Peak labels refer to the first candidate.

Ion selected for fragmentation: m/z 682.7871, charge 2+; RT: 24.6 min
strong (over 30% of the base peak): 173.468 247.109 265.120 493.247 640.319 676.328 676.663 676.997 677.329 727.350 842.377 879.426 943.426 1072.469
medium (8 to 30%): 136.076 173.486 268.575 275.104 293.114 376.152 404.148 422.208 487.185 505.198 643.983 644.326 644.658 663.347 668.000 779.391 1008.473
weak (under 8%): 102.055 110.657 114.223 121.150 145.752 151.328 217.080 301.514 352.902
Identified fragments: a1+ = 102.055, Imm-Y = 136.076, a2+ = 265.120, b2-H2O+ = 275.104, b2+ = 293.114, b3-H2O+ = 404.148, y3+ = 422.208, y4+ = 493.247, b4-H2O+ = 505.198, y5+ = 640.319, y6-CH4SO+ = 663.347, y6+ = 727.350, y7+ = 842.377, y8-CH4SO+ = 879.426, y8+ = 943.426, y9-CH4SO+ = 1008.473, y9+ = 1072.469
Match: EYETDSFAM(ox)QK
Match probability: 99%
Other contenders: nothing close
Modified residues: oxidation on M9; Chemical formula: C58H85N13O23S; Precursor error: -0.4 ppm; Share of listed intensity explained: 49%; Bond coverage: 7 of 10; Order not shown by the fragments: E1-Y2, M9-K11

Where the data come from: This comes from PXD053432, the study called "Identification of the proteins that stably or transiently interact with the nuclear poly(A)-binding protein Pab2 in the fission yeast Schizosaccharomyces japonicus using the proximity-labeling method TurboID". Source organism: Schizosaccharomyces japonicus. Recorded for this sample: material: vegetative cells; genotype: parental strain (untagged); treatment: no bait (parental control); extract: streptavidin enrichment of biotinylated proteins. The proteins were cleaved with trypsin. Precursors were fragmented using HCD; instrument: Orbitrap Fusion.